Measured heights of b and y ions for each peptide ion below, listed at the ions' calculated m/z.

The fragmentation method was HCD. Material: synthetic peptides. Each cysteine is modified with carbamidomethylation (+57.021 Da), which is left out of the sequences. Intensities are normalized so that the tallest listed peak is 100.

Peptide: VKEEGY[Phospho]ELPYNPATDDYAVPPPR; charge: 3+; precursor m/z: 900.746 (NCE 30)
- 175.119 <2> y1
- 233.642 <7> y4^2+
- 272.172 <3> y2
- 369.224 <9> y3
- 466.277 <100> y4
- 486.256 <1> b4
- 563.247 <2> b9^2+
- 565.346 <11> y5
- 636.383 <13> y6
- 649.822 <7> y12^2+
- 701.800 <2> b11^2+
- 750.326 <2> b12^2+
- 786.307 <3> b6
- 799.446 <10> y7
- 836.902 <2> y15^2+
- 914.473 <7> y8
- 915.350 <7> b7
- 1028.434 <31> b8
- 1125.486 <2> b9
- 1130.548 <14> y10
- 1201.585 <4> y11
- 1288.550 <4> b10
- 1298.638 <14> y12
- 1402.593 <10> b11
- 1412.680 <1> y13

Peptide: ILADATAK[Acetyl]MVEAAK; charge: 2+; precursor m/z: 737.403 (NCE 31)
- 147.113 <9> y1
- 218.150 <8> y2
- 227.175 <80> b2
- 289.187 <14> y3
- 298.213 <11> b3
- 413.239 <11> b4
- 418.230 <22> y4
- 445.244 <1> y8^2+
- 484.277 <2> b5
- 495.768 <2> y9^2+
- 517.298 <26> y5
- 624.319 <1> y12^2+
- 648.339 <32> y6
- 818.444 <40> y7
- 889.481 <49> y8
- 990.529 <59> y9
- 1061.566 <34> y10
- 1176.593 <49> y11
- 1185.618 <2> b11
- 1247.630 <100> y12
- 1360.714 <12> y13

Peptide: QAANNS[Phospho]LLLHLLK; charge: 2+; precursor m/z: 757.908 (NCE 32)
- 147.113 <82> y1
- 200.103 <45> b2
- 260.197 <74> y2
- 271.140 <30> b3
- 373.281 <62> y3
- 499.226 <7> b5
- 510.340 <100> y4
- 571.771 <9> b10^2+
- 622.842 <28> y10^2+
- 623.424 <76> y5
- 628.313 <8> b11^2+
- 658.360 <22> y11^2+
- 693.879 <10> y12^2+
- 736.508 <73> y6
- 849.592 <40> y7
- 1016.590 <19> y8
- 1244.676 <10> y10
- 1315.713 <13> y11

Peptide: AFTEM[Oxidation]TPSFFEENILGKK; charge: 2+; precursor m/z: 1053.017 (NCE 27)
- 147.113 <4> y1
- 219.113 <9> b2
- 275.208 <4> y2
- 320.160 <10> b3
- 332.229 <24> y3
- 445.313 <18> y4
- 449.203 <8> b4
- 558.397 <4> y5
- 596.238 <9> b5
- 672.440 <9> y6
- 697.286 <19> b6
- 704.877 <10> y12^2+
- 755.401 <5> y13^2+
- 801.483 <8> y7
- 828.919 <13> y14^2+
- 881.371 <2> b8
- 893.440 <11> y15^2+
- 930.525 <10> y8
- 943.964 <23> y16^2+
- 1017.498 <5> y17^2+
- 1028.439 <3> b9
- 1077.594 <18> y9
- 1175.508 <2> b10
- 1224.662 <7> y10
- 1304.550 <1> b11
- 1311.694 <8> y11
- 1408.747 <100> y12
- 1433.593 <1> b12
- 1509.795 <23> y13
- 1656.830 <9> y14
- 1660.720 <3> b14
- 1773.804 <1> b15
- 1785.873 <2> y15

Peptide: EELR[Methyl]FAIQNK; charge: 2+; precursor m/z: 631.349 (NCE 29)
- 147.113 <22> y1
- 261.156 <48> y2
- 380.703 <4> b6^2+
- 389.214 <15> y3
- 445.764 <5> y7^2+
- 501.274 <4> b8^2+
- 502.298 <43> y4
- 558.296 <5> b9^2+
- 566.827 <5> y9^2+
- 573.336 <5> y5
- 720.404 <4> y6
- 760.399 <27> b6
- 873.483 <85> b7
- 1001.541 <100> b8
- 1115.584 <38> b9

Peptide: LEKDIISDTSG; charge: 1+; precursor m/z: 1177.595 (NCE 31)
- 243.134 <8> b2
- 371.229 <12> b3
- 486.256 <98> b4
- 579.262 <7> y6
- 599.340 <100> b5
- 712.424 <54> b6
- 799.456 <11> b7
- 914.483 <24> b8
- 935.468 <16> y9
- 1015.531 <12> b9
- 1064.511 <3> y10
- 1102.563 <7> b10

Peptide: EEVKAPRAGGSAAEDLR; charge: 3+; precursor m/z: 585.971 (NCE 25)
- 175.119 <1> y1
- 259.092 <13> b2
- 288.203 <79> y2
- 358.161 <3> b3
- 557.293 <3> b5
- 600.310 <21> y12^2+
- 635.829 <37> y13^2+
- 677.341 <2> b14^2+
- 699.876 <34> y14^2+
- 734.855 <100> b15^2+
- 749.410 <24> y15^2+
- 791.397 <2> b16^2+

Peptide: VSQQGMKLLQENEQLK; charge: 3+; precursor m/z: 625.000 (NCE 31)
- 147.113 <58> y1
- 187.108 <32> b2
- 260.197 <33> y2
- 315.166 <7> b3
- 388.255 <19> y3
- 443.225 <8> b4
- 444.725 <4> y7^2+
- 500.246 <3> b5
- 501.267 <5> y8^2+
- 517.298 <18> y4
- 621.856 <29> y10^2+
- 631.341 <38> y5
- 687.376 <11> y11^2+
- 715.887 <66> y12^2+
- 759.382 <7> b7
- 760.384 <66> y6
- 779.917 <44> y13^2+
- 807.401 <5> b14^2+
- 843.946 <14> y14^2+
- 863.943 <2> b15^2+
- 887.462 <91> y15^2+
- 888.442 <100> y7
- 1001.526 <56> y8
- 1114.610 <42> y9
- 1242.705 <15> y10
- 1430.767 <5> y12

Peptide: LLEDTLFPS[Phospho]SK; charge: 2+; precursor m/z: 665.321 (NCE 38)
- 147.113 <70> y1
- 227.175 <100> b2
- 234.145 <41> y2
- 498.196 <35> y4
- 572.293 <14> b5
- 645.264 <16> y5